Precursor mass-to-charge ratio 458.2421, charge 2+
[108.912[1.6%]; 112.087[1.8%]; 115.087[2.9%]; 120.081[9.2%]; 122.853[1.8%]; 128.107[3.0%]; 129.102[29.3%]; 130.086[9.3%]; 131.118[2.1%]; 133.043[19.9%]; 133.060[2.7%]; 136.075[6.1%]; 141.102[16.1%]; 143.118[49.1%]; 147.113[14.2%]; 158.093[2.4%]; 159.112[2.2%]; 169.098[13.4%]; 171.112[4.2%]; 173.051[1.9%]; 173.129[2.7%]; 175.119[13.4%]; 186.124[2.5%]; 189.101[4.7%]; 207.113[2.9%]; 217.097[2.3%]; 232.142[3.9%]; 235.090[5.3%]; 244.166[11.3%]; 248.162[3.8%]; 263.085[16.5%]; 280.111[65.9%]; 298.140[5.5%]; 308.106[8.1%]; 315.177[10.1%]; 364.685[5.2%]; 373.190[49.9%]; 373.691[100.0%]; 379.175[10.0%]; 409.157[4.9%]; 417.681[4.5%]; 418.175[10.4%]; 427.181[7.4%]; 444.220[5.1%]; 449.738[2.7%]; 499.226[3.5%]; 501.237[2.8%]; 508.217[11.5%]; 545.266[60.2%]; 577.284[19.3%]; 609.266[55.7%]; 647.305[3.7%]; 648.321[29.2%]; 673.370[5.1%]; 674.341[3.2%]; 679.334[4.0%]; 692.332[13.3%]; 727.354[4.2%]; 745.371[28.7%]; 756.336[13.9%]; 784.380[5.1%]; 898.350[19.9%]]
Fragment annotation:
129.102 y1-H2O
130.086 y1-NH3
143.118 a2
147.113 y1
171.112 b2
248.162 y2
298.140 internal PAE
373.190 y7²⁺
427.181 internal PAEE
577.284 y5
648.321 y6
727.354 y7-H2O
745.371 y7
First choice: GIPAEEATK [confident, 98%]
Molecular formula: C39H66N10O15
Theoretical neutral mass: 914.4709 Da
Cleavages seen: 5 of 8
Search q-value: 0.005
Protein match: Malic enzyme like-2, isoform A (Menl-2, A1ZAF6)
Organism: Drosophila melanogaster
Neutral mass: 914.470 Da
Residues the ladder does not order: G1-I2, E5-A7
Further peaks fit a co-eluting peptide: C(+57.02)FTEM(+15.99)GR, charge 2, m/z 458.69; its peaks: y1 175.119, y2 232.142, b2 308.106, y3 379.175, b3 409.157, y4 508.217, y5 609.266, y6 756.336

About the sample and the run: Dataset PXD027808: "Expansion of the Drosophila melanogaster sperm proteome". The specimen is from Drosophila melanogaster. Conditions of this sample: strain: w1118; material: sperm from seminal vesicles; time: 7 days old; medium: cornmeal medium. The digestion used trypsin. Measured on Q Exactive.